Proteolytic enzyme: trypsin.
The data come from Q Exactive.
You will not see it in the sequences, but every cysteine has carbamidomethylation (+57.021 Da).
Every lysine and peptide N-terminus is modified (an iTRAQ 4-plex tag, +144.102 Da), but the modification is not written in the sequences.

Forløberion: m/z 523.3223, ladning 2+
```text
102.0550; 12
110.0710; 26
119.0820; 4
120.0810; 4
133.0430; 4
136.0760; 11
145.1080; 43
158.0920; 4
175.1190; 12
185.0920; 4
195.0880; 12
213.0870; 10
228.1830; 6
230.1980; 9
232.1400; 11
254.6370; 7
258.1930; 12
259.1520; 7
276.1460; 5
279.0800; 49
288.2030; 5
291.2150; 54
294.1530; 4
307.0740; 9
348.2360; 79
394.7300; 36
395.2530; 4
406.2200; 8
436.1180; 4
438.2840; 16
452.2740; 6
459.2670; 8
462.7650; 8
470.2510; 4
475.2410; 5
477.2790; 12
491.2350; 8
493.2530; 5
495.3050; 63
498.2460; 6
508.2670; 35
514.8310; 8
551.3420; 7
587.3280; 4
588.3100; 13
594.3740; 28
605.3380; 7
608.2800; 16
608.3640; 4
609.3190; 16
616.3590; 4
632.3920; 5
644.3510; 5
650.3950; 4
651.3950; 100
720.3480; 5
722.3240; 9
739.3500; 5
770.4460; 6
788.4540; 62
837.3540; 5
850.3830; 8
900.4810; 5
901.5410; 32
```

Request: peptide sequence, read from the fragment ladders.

Neutral mass 1044.630 Da (precursor m/z 523.3223, 2+).

y fragments, read from the C-terminus, starting with one water and one proton (19.018):
y1 291.2150: +272.1972 = K(+144.10)
y2 438.2840: +147.0690 = F
y3 495.3050: +57.0210 = G
y4 594.3740: +99.0690 = V
y5 651.3950: +57.0210 = G
y6 788.4540: +137.0590 = H
Interval from the last y ion to the full peptide (MH+): 257.18 = L/I with the terminal +144.10

With a proton (1.007) as the starting point, the b ladder from the N-terminus reads:
b1 258.1930: +257.1857 = L/I with the terminal +144.10
b2 395.2530: +137.0600 = H
b3 452.2740: +57.0210 = G
b4 551.3420: +99.0680 = V
b5 608.3640: +57.0220 = G
Step from the final b ion to the whole peptide (MH+ - H2O): 419.26 = a gap (could be F + K(+144.10), in either order)

For the matched peptide, IHGVGFK, the calculated mass is 1044.632 Da. The steps do not tell L from I, so the letters chosen there are not shown by the ladders.

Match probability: 0.99
Fragment ions: 651.3950 [y5], 495.3050 [y3], 788.4540 [y6], 291.2150 [y1], 145.1080 [cleaved tag], 394.7300 [y6²⁺], 594.3740 [y4], 110.0710 [H immonium], 438.2840 [y2], 195.0880 [internal-HG], 258.1930 [b1], 230.1980 [a1], 551.3420 [b4], 452.2740 [b3], 120.0810 [F immonium], 395.2530 [b2], 608.3640 [b5]